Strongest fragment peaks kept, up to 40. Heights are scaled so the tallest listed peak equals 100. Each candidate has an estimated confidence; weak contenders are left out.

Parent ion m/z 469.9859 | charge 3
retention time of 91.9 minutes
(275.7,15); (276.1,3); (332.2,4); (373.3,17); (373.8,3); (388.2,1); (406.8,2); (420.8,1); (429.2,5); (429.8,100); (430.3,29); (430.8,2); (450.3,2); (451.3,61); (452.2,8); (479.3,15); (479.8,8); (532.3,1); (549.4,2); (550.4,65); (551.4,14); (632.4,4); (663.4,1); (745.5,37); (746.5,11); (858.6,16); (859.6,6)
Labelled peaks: 451.3 (y1 +K[+304.2071]); 550.4 (y2 +V); 275.7 (y2^2+); 663.4 (y3 +I); 332.2 (y3^2+); 632.4 (b3 +[+304.2071]-LVD); 745.5 (b4 +L); 373.3 (b4^2+); 858.6 (b5 +I); 429.8 (b5^2+); 479.3 (b6^2+ +V); 452.2 (y1 isotope); 551.4 (y2 isotope); 746.5 (b4 isotope); 859.6 (b5 isotope)
Top hit: [+304.2071]-LVDLIVK[+304.2071]
Confidence: 99%
Mods: a TMTpro tag on the N-terminus and a TMTpro tag on K7 | Chemical formula: C54[13C]14H120N10[15N]4O16 | Error: +0.1 ppm | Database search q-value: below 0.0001 | From protein: Antibiotic biosynthesis monooxygenase domain protein (KY5_6673, A0A291QJ06) | Position in protein: 27-33 | Measured neutral mass: 1406.936 Da

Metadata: Material from Streptomyces formicae was analysed. Conditions of this sample: material: whole-cell biomass; medium: SFM agar; time: 5 days growth. Proteolytic enzyme: trypsin. Which instrument and fragmentation? Orbitrap Eclipse and CID. The fragment scans are low resolution (about ±0.5 m/z).